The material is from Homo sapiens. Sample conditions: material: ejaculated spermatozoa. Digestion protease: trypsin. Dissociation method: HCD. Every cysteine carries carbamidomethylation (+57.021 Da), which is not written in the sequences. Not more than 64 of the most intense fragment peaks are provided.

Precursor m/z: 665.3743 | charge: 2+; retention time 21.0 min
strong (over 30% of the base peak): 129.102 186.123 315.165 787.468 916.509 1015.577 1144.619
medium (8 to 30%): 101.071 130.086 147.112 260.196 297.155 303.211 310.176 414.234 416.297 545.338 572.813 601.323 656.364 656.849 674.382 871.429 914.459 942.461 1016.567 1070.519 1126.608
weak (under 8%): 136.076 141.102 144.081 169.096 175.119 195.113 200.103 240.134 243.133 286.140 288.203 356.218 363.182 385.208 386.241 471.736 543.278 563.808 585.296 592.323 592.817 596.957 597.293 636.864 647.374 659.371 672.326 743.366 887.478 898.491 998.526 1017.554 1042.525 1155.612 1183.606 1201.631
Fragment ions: 147.112 y1 | 303.211 y2 | 416.297 y3 | 545.338 y4 | 674.382 y5 | 787.468 y6 | 916.509 y7 | 1015.577 y8 | 1144.619 y9 | 572.813 y9 2+ | 636.864 y10 2+ | 186.123 b2 | 315.165 b3 | 414.234 b4 | 543.278 b5 | 656.364 b6 | 592.323 b10 2+ | 129.102 y1-H2O | 130.086 y1-NH3 | 898.491 y7-H2O | 1126.608 y9-H2O | 563.808 y9-H2O 2+ | 169.096 b2-NH3 | 297.155 b3-H2O | 386.241 a4 | 243.133 internal EL
Top candidate: GKEVELEEIRK [99%]
Modified residues: none
Molecular formula: C57H100N16O20
Theoretical neutral mass: 1328.7300 Da
Share of listed intensity explained: 70%
Bonds covered: 10 of 10
From protein: Leucine-rich repeat and coiled-coil domain-containing protein 1 (LRRCC1, Q9C099)
Position in protein: 888-898
Taxon: Homo sapiens
Neutral mass: 1328.734 Da